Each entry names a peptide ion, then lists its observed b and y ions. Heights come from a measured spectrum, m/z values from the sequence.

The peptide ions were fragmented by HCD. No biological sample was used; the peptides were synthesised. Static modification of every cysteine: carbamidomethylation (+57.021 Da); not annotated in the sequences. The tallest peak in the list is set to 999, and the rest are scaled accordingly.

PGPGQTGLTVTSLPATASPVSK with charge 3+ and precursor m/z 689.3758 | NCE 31
147.1128 = 62 (y(1))
234.1448 = 62 (y(2))
252.1343 = 31 (b(3))
309.1557 = 10 (b(4))
429.2400 = 89 (y(9)++)
437.2143 = 25 (b(5))
485.7820 = 18 (y(10)++)
517.2980 = 49 (y(5))
529.2980 = 5 (y(11)++)
538.2620 = 22 (b(6))
588.3351 = 24 (y(6))
595.2834 = 18 (b(7))
689.3828 = 999 (y(7))
708.3675 = 29 (b(8))
760.4199 = 14 (y(8))
809.4152 = 66 (b(9))
815.4565 = 7 (y(17)++)
857.4727 = 220 (y(9))
908.4836 = 27 (b(10))
970.5568 = 9 (y(10))
985.0337 = 6 (y(21)++)
1009.5313 = 7 (b(11))
1057.5887 = 5 (y(11))
1096.5634 = 22 (b(12))
1158.6365 = 17 (y(12))
1209.6473 = 10 (b(13))
1306.7002 = 1 (b(14))

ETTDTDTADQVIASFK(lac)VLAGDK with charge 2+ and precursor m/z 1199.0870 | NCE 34
147.1128 = 138 (y(1))
231.0975 = 113 (b(2))
262.1397 = 111 (y(2))
319.1612 = 457 (y(3))
390.1983 = 726 (y(4))
447.1722 = 79 (b(4))
503.2824 = 910 (y(5))
548.2198 = 71 (b(5))
602.3508 = 504 (y(6))
663.2468 = 89 (b(6))
764.2945 = 93 (b(7))
802.4669 = 403 (y(7))
835.3316 = 53 (b(8))
949.5353 = 270 (y(8))
950.3585 = 66 (b(9))
1036.5674 = 679 (y(9))
1078.4171 = 99 (b(10))
1107.6045 = 999 (y(10))
1177.4855 = 77 (b(11))
1220.6885 = 968 (y(11))
1319.7570 = 391 (y(12))
1447.8156 = 196 (y(13))
1562.8424 = 301 (y(14))
1633.8795 = 185 (y(15))
1734.9272 = 94 (y(16))
1849.9542 = 63 (y(17))
1951.0018 = 29 (y(18))

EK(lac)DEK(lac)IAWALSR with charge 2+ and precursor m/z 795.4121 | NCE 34
175.1190 = 173 (y(1))
262.1510 = 173 (y(2))
330.1660 = 195 (b(2))
375.2350 = 172 (y(3))
445.1929 = 285 (b(3))
446.2722 = 443 (y(4))
508.7980 = 10 (y(8)++)
574.2355 = 40 (b(4))
632.3515 = 437 (y(5))
703.3886 = 999 (y(6))
774.3516 = 18 (b(5))
816.4727 = 707 (y(7))
887.4357 = 20 (b(6))
1016.5887 = 395 (y(8))
1145.6313 = 286 (y(9))
1260.6583 = 751 (y(10))

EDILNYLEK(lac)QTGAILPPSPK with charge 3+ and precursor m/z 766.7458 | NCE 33
147.1128 = 74 (y(1))
244.1656 = 171 (y(2))
245.0768 = 246 (b(2))
263.1552 = 26 (y(5)++)
331.1976 = 28 (y(3))
358.1609 = 169 (b(3))
428.2504 = 57 (y(4))
471.2449 = 47 (b(4))
525.3031 = 999 (y(5))
585.2878 = 25 (b(5))
638.3872 = 188 (y(6))
748.3512 = 57 (b(6))
751.4713 = 101 (y(7))
822.5084 = 70 (y(8))
879.5298 = 202 (y(9))
980.5775 = 160 (y(10))
990.4778 = 32 (b(8))
1108.6361 = 32 (y(11))
1190.5940 = 26 (b(9))

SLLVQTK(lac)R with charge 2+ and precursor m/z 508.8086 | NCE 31
175.1190 = 153 (y(1))
201.1234 = 933 (b(2))
302.6743 = 55 (y(4)++)
314.2074 = 508 (b(3))
352.2085 = 60 (y(5)++)
375.2350 = 78 (y(2))
408.7505 = 43 (y(6)++)
413.2758 = 41 (b(4))
421.7527 = 1 (b(7)++)
465.2926 = 6 (y(7)++)
476.2827 = 340 (y(3))
541.3344 = 2 (b(5))
604.3413 = 999 (y(4))
642.3821 = 5 (b(6))
703.4097 = 979 (y(5))
816.4938 = 713 (y(6))
842.4982 = 1 (b(7))
929.5778 = 4 (y(7))

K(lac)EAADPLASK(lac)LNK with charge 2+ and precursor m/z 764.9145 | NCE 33
147.1128 = 110 (y(1))
261.1557 = 98 (y(2))
330.1660 = 479 (b(2))
374.2398 = 138 (y(3))
401.2031 = 521 (b(3))
471.7846 = 32 (y(8)++)
472.2402 = 95 (b(4))
574.3559 = 103 (y(4))
587.2672 = 151 (b(5))
661.3879 = 200 (y(5))
732.4250 = 173 (y(6))
845.5091 = 43 (y(7))
868.4411 = 23 (b(8))
942.5618 = 999 (y(8))
955.4731 = 13 (b(9))
1057.5887 = 262 (y(9))
1128.6259 = 210 (y(10))
1155.5892 = 13 (b(10))
1199.6631 = 453 (y(11))
1328.7056 = 96 (y(12))

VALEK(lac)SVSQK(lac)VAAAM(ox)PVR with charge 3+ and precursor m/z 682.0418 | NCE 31
171.1128 = 290 (b(2))
175.1190 = 254 (y(1))
186.1237 = 61 (y(3)++)
259.6414 = 15 (y(4)++)
274.1874 = 43 (y(2))
284.1969 = 106 (b(3))
295.1600 = 77 (y(5)++)
330.6785 = 12 (y(6)++)
366.1971 = 140 (y(7)++)
371.2401 = 390 (y(3))
413.2395 = 230 (b(4))
415.7313 = 33 (y(8)++)
515.7893 = 74 (y(9)++)
518.2755 = 204 (y(4))
589.3126 = 483 (y(5))
607.8350 = 120 (b(10)++)
613.3555 = 348 (b(5))
657.3692 = 63 (b(11)++)
660.3497 = 318 (y(6))
700.3876 = 90 (b(6))
716.3848 = 107 (y(13)++)
731.3868 = 999 (y(7))
799.4560 = 65 (b(7))
816.4429 = 17 (y(14)++)
830.4553 = 299 (y(8))
886.4880 = 76 (b(8))
1014.5466 = 61 (b(9))
1030.5714 = 68 (y(9))
1214.6627 = 52 (b(10))
1245.6620 = 13 (y(11))

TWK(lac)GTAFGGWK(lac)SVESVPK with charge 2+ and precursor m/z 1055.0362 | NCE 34
147.1128 = 141 (y(1))
244.1656 = 999 (y(2))
288.1343 = 202 (b(2))
343.2340 = 62 (y(3))
430.2660 = 146 (y(4))
488.2504 = 290 (b(3))
545.2719 = 87 (b(4))
559.3086 = 152 (y(5))
646.3195 = 21 (b(5))
658.3770 = 81 (y(6))
745.4091 = 221 (y(7))
921.4465 = 19 (b(8))
945.5251 = 151 (y(8))
978.4680 = 23 (b(9))
1164.5472 = 32 (b(10))
1188.6259 = 131 (y(10))
1245.6473 = 391 (y(11))
1392.7158 = 266 (y(12))
1463.7529 = 162 (y(13))
1550.7638 = 18 (b(13))
1564.8005 = 53 (y(14))
1621.8220 = 260 (y(15))
1821.9381 = 48 (y(16))